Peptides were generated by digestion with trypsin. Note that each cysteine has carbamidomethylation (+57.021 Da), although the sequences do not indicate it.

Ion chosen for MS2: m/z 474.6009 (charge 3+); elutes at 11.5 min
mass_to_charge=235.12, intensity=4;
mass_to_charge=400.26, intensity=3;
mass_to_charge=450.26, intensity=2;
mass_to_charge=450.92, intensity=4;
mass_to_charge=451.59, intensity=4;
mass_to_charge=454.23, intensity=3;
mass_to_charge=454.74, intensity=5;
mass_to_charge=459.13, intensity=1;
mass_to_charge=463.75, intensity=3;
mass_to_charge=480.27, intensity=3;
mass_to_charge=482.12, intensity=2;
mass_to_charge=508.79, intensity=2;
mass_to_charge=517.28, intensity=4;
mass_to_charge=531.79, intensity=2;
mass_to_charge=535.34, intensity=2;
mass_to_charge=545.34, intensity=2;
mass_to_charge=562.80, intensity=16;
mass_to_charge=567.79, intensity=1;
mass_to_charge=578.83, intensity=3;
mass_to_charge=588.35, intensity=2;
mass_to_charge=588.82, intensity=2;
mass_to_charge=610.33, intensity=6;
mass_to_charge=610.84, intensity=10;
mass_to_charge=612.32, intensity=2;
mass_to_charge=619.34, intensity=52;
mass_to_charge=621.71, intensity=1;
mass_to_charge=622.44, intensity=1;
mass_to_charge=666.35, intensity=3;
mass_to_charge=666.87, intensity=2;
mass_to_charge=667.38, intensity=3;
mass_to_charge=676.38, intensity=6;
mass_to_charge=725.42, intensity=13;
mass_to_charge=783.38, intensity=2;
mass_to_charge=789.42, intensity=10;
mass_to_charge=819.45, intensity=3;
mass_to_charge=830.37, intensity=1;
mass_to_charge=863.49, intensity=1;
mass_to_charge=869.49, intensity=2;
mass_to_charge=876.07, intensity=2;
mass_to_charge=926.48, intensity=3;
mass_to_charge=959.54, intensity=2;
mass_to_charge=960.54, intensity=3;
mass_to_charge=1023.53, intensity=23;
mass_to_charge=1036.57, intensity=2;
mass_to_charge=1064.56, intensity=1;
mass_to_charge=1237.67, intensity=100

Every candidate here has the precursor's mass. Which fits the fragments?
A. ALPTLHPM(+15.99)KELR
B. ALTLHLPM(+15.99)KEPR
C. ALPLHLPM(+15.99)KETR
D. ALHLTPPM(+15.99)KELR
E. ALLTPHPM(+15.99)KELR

ALLTPHPM(+15.99)KELR, option E.

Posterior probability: 0.98
Labelled peaks: y11^3 450.92, y7-H2O^2 454.74, y7^2 463.75, y4 545.34, y9^2 562.80, y10-H2O^2 610.33, y10^2 619.34, y11-H2O^2 666.87, y11-H2O^2 M+1 667.38, y6-CH4SO 725.42, y6 789.42, y7 926.48, y8-CH4SO 959.54, y8 1023.53, y10 1237.67